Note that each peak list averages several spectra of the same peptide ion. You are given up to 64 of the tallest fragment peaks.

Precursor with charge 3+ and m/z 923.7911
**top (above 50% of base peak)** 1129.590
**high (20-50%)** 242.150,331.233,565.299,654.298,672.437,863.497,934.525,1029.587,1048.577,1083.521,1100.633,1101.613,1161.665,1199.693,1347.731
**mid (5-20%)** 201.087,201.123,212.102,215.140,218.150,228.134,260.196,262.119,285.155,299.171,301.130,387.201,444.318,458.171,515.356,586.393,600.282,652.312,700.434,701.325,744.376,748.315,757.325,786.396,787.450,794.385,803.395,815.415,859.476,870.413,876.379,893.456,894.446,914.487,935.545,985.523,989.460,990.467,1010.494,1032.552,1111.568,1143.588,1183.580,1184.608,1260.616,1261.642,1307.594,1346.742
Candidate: MGMGQSGVGALFN[Deamidated]GIN[Deamidated]ALN[Deamidated]AYNAALLAK
Probability correct: 0.75
Could also be: MGMGQ[Deamidated]SGVGALFN[Deamidated]GIN[Deamidated]ALNAYNAALLAK - 0.10
The site of the modification is ambiguous.
Marked peaks, taking the likeliest candidate:
* 863.50 = y8
* 934.53 = y9
* 331.23 = y3
* 990.47 = b11 13C
* 1032.55 = y10-NH3
* 989.46 = b11
* 700.43 = y7
* 876.38 = b10
* 748.32 = b8
* 586.39 = y6
* 444.32 = y4
* 515.36 = y5
* 201.12 = y2-NH3
* 218.15 = y2

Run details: Sample: Escherichia coli. Fragmentation | HCD.